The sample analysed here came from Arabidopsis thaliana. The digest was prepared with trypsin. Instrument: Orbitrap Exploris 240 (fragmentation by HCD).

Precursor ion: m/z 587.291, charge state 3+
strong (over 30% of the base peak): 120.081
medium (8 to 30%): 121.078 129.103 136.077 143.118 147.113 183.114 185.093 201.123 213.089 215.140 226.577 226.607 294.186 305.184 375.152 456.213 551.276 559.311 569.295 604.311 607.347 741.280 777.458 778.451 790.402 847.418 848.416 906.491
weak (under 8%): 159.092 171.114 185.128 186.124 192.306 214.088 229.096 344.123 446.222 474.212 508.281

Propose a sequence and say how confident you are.
NNDYFSLEGLVDVFK
Estimated probability: 0.99

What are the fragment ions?
120.081 imm. F, 136.077 imm. Y, 777.458 y7+, 147.113 y1+, 129.103 y1-H2O+, 741.280 b6+, 607.347 y5+, 294.186 y2+, 906.491 y8+, 344.123 b3+, 229.096 b2+, 508.281 y4+

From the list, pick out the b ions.
b2, b3 and b6.

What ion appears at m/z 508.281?
At m/z 508.281 the ion is y4+, which denotes the last 4 residues (DVFK), charge 1+.

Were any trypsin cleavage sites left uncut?
None were missed.

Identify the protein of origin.
SOUL heme-binding family protein (HBP5, F4K452), residues 181 to 195 (shared; other genes: 2).